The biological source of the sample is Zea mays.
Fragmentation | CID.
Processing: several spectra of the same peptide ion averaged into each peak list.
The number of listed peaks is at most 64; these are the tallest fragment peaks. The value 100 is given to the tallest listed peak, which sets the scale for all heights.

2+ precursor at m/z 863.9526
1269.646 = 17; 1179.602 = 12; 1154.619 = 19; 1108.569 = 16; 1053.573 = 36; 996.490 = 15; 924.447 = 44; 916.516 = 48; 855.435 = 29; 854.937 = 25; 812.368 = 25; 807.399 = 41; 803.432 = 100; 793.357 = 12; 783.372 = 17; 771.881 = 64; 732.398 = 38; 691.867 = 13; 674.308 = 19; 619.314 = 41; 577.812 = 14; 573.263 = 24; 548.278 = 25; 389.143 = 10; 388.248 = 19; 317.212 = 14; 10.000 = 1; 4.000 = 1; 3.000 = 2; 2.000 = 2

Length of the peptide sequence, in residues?
16 amino acid residues.

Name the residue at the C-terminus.
The residue is lysine (K).

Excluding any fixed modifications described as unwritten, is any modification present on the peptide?
Yes. Mods: carbamidomethylation on C3 and carbamidomethylation on C12.

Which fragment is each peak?
317.212 y3 | 388.248 y4 | 389.143 int(C[+57.0215]LD) | 548.278 y5 | 573.263 b5 | 577.812 y11^2 | 619.314 y6 | 674.308 b6 | 691.867 y13^2 | 732.398 y7 | 771.881 y14^2 | 793.357 b7-H2O | 803.432 y8 | 807.399 y15^2 | 854.937 p-H2O^2 | 855.435 p-NH3^2 | 916.516 y9 | 924.447 b8 | 1053.573 y10 | 1108.569 b10 | 1154.619 y11 | 1179.602 b11 | 1269.646 y12

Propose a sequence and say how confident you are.
* IAC[+57.0215]LDTHIALAC[+57.0215]AGLK (99%)

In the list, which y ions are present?
y3, y4, y5, y6, y7, y8, y9, y10, y11, y12, y13, y14 and y15.

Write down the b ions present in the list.
b5, b6, b8, b10 and b11.

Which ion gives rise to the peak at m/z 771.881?
m/z 771.881 corresponds to y14^2, i.e. the last 14 residues (CLDTHIALACAGLK), charge 2+.

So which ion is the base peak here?
m/z 803.432 corresponds to y8, i.e. the last 8 residues (ALACAGLK), charge 1+.